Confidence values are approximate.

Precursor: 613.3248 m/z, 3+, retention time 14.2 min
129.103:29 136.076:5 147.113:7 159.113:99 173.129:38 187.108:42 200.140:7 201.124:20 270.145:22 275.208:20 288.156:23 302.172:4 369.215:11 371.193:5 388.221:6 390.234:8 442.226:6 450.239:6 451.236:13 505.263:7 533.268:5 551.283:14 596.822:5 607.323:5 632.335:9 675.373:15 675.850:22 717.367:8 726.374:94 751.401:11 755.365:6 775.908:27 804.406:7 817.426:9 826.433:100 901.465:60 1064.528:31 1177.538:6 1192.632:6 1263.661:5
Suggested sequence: SVTVTSAKYPEGIDDKK
ID confidence: 0.99
Chemical formula: C80H132N20O29; Calculated mass: 1836.9469 Da; Backbone bonds with an ion: 14 of 16; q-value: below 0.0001; Order taken from the database: S1-V2, G12-I13
Identified fragments:
ion	m/z
y1+	147.113
y2+	275.208
y3+	390.234
y4+	505.263
y6+	675.373
y7+	804.406
y8+	901.465
y8++	451.236
y9+	1064.528
y10+	1192.632
y11+	1263.661
y11++	632.335
y12++	675.850
y13++	726.374
y14++	775.908
y15++	826.433
b2+	187.108
b3+	288.156
y1-H2O+	129.103
y8-H2O++	442.226
y13-H2O++	717.367
y15-H2O++	817.426
b3-H2O+	270.145
b4-H2O+	369.215
a2+	159.113
p-H2O+++	607.323
int. VT-CO	173.129
int. AK	200.140
int. VT	201.124
int. TVT	302.172
int. TSAK	388.221
int. SAKY	450.239
Imm-Y	136.076

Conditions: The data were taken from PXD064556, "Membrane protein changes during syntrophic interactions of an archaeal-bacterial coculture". The study covers Nitratidesulfovibrio vulgaris str. Hildenborough and Methanococcus maripaludis S2. Experimental condition: treatment: monoculture; material: whole cells; medium: CCMA medium, anaerobic, 37 °C; time: stationary phase. The protein sample was treated with trypsin for digestion. Precursors were fragmented using HCD; instrument: Orbitrap Exploris 480.